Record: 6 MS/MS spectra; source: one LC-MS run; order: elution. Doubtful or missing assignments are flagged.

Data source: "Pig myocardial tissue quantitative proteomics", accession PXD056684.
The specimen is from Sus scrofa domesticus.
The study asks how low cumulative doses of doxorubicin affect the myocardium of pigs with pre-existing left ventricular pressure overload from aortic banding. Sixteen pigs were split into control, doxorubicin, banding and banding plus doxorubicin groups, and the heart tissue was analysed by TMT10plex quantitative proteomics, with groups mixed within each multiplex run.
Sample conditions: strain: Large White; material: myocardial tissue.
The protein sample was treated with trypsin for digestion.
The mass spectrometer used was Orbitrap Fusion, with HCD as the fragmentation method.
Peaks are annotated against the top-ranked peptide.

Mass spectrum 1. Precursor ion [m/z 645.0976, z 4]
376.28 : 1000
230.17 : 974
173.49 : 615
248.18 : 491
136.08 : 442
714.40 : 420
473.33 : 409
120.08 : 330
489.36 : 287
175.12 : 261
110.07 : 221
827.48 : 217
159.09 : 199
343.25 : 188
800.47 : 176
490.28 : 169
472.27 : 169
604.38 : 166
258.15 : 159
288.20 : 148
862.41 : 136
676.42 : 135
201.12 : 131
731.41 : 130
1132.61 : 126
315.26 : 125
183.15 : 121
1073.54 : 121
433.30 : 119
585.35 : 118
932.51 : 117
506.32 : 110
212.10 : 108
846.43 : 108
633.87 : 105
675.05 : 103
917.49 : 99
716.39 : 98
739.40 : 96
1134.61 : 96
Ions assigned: 120.08 is immonium F, 136.08 is immonium Y, 230.17 is intact tag, 376.28 is y(1), 472.27 is b(2), 489.36 is y(2), 585.35 is b(3), 604.38 is y(3), 714.40 is b(4), 827.48 is b(5)
What it could be:
1. (tmt)-NQLEIYNQPNQTGPFDIK(tmt)	0.90
Modified residues: a TMT 6/10/11-plex tag on the N-terminus and a TMT 6/10/11-plex tag on K18; Bonds covered: 7 of 17

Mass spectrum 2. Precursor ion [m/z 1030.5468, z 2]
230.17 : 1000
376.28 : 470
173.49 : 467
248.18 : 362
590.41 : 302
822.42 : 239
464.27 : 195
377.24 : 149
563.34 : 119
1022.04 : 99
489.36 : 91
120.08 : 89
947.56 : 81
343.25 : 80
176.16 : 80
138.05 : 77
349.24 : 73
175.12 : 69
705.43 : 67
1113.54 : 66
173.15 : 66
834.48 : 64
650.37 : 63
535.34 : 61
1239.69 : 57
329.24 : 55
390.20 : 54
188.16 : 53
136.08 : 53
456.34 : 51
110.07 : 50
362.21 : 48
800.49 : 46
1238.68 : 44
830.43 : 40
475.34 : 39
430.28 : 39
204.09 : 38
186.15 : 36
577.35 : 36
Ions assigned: 120.08 is immonium F, 136.08 is immonium Y, 230.17 is intact tag, 349.24 is a(1), 376.28 is y(1), 377.24 is b(1), 464.27 is b(2), 489.36 is y(2), 535.34 is a(3), 563.34 is b(3), 590.41 is y(3), 650.37 is b(4), 705.43 is y(4), 822.42 is b(6), 834.48 is y(5), 947.56 is y(6), 1022.04 is parent-NH3(2+), 1113.54 is b(8), 1238.68 is y(8), 1239.69 is y(8) M+1
What it could be:
1. (tmt)-FSVSGDYQLEDTLK(tmt)	0.99
Modified residues: a TMT 6/10/11-plex tag on the N-terminus and a TMT 6/10/11-plex tag on K14; Bonds covered: 11 of 13

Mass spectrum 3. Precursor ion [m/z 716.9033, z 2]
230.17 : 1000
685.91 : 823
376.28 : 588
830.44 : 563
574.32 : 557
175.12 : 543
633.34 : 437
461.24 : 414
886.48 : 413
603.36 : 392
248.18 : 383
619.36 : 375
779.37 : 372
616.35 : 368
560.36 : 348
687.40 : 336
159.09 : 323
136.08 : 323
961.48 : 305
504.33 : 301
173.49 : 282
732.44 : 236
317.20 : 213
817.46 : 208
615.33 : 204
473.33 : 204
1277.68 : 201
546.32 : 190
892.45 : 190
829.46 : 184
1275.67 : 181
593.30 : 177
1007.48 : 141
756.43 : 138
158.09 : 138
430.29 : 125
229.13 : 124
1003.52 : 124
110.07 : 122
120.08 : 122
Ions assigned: 158.09 is y(1)-NH3, 175.12 is y(1), 229.13 is y(2)-NH3, 230.17 is intact tag, 317.20 is b(1), 430.29 is b(2), 473.33 is a(3), 603.36 is y(5), 616.35 is b(4), 817.46 is y(7), 830.44 is b(6), 961.48 is b(7), 1003.52 is y(9)
What it could be:
1. (tmt)-SLADVDMILAR	0.99
Modified residues: a TMT 6/10/11-plex tag on the N-terminus; Bonds covered: 6 of 10
Probably co-isolated: (tmt)-AC(cam)LISM(ox)GYDLGEAEFAR [z=3] - 461.24 is b(2), 574.32 is b(3), 593.30 is y(5), 687.40 is b(4), 779.37 is y(7), 892.45 is y(8), 1007.48 is y(9)

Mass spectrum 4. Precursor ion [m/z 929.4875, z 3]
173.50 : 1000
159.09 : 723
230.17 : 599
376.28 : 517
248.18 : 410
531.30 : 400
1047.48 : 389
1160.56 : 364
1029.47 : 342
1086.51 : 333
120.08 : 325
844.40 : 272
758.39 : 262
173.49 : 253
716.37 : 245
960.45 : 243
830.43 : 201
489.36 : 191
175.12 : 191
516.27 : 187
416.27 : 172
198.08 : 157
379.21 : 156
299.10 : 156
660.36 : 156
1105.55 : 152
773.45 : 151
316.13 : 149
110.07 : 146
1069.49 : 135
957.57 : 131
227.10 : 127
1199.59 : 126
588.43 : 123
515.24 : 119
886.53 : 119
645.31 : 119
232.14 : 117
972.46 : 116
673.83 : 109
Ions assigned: 175.12 is y(1), 230.17 is intact tag, 660.36 is y(6), 773.45 is y(7), 886.53 is y(8), 957.57 is y(9)
What it could be:
1. (tmt)-QGAGGQGGSGGLSQEDTLALLEGLVSR	0.60
Probably co-isolated: (tmt)-SVDGQEDSIWELLNQAQEHFGR [z=3] - 232.14 is y(2), 379.21 is y(3), 416.27 is b(2), 516.27 is y(4), 531.30 is b(3), 645.31 is y(5), 716.37 is b(5), 844.40 is y(7), 960.45 is b(7), 972.46 is y(8), 1047.48 is b(8), 1086.51 is y(9), 1160.56 is b(9), 1199.59 is y(10)

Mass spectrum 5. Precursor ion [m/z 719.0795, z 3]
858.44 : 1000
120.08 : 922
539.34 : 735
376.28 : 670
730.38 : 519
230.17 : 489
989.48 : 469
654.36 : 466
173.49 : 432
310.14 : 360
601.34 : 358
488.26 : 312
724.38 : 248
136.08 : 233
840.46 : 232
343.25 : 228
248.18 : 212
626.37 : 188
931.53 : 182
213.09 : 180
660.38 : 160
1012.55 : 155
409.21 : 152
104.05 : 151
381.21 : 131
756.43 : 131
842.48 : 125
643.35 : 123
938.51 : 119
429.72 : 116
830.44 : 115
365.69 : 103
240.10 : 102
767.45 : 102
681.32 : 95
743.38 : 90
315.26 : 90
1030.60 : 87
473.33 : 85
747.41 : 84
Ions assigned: 230.17 is intact tag, 315.26 is a(1), 343.25 is b(1), 660.38 is b(4), 743.38 is y(6), 842.48 is b(6)-H2O, 931.53 is b(7), 938.51 is y(8)-NH3, 1012.55 is y(9), 1030.60 is b(8)
What it could be:
1. (tmt)-LTTDLSAVLGVLQSQQPR	0.90
Modified residues: a TMT 6/10/11-plex tag on the N-terminus; Bonds covered: 6 of 17
Probably co-isolated: (tmt)-EEIEQMFAAFPPDVTGNLDYK(tmt) [z=4] - 376.28 is y(1), 488.26 is b(2), 539.34 is y(2), 601.34 is b(3), 654.36 is y(3), 730.38 is b(4), 767.45 is y(4), 858.44 is b(5), 989.48 is b(6)

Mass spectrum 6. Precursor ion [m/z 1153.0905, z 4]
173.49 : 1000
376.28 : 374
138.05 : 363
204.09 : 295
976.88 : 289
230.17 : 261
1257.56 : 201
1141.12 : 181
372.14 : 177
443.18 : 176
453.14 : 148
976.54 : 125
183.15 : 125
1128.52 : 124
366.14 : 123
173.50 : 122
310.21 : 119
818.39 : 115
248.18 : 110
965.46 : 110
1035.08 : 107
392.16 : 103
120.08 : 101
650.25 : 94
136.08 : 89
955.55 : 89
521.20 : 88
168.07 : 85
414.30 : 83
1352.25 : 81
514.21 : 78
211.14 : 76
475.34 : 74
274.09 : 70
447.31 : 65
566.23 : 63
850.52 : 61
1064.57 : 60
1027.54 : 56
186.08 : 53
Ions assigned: 120.08 is immonium F, 136.08 is immonium Y, 230.17 is intact tag, 310.21 is internal-PIV, 376.28 is y(1), 392.16 is internal-PFM(ox), 475.34 is y(2), 521.20 is internal-EPFM(ox), 650.25 is internal-PFM(ox)EE, 818.39 is b(5), 850.52 is y(5), 965.46 is b(6), 1035.08 is y(13)(2+), 1128.52 is b(7), 1141.12 is y(15)(2+), 1257.56 is b(8)
What it could be:
1. (tmt)-MNEVDFYEPFM(ox)EEPIVIPDK(tmt)PYTEEEIVEFVK(tmt)	0.90
Modified residues: a TMT 6/10/11-plex tag on the N-terminus, oxidation on M11, a TMT 6/10/11-plex tag on K20 and a TMT 6/10/11-plex tag on K32; Bonds covered: 9 of 31